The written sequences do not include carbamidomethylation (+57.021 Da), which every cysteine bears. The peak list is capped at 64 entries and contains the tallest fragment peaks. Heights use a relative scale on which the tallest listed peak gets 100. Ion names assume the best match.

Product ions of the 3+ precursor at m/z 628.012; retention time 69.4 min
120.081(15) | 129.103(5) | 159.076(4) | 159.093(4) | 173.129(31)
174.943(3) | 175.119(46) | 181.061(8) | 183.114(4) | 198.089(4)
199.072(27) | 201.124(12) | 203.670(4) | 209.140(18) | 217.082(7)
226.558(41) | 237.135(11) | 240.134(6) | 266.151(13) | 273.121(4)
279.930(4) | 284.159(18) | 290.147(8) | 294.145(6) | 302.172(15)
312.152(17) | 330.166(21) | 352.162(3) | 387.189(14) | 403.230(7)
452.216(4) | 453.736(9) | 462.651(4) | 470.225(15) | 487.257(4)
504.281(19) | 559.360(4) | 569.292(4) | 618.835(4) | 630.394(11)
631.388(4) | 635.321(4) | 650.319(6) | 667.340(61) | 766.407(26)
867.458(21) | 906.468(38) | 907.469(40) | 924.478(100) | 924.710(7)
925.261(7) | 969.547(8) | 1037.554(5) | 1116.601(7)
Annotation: 120.081 [immonium F]; 175.119 [y1]; 209.140 [a2]; 237.135 [b2]; 352.162 [b3]; 559.360 [y5]; 630.394 [y6]; 635.321 [b6-H2O]; 766.407 [b7]; 969.547 [y9]
Potential peptides: {"HVDVTTIFTTHATLLGR": "high, 90%"}
Modifications: none | Theoretical neutral mass: 1881.0108 Da | Matched intensity: 18% | Protein: Glycogen [starch] synthase (FOMPIDRAFT_1024034, S8E491) | Protein positions: 178-194

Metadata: In terms of species, the sample is from Fomitopsis pinicola. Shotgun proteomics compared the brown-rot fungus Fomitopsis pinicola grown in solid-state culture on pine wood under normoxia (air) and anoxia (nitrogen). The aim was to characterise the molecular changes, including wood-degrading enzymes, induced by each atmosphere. Proteins run briefly into SDS-PAGE, excised as a single band, trypsin digested; peptides analysed by LC-MS/MS on an Orbitrap (Q-Exactive HF / Exploris 480). enzyme=trypsin. Instrument for these spectra: Orbitrap Exploris 480.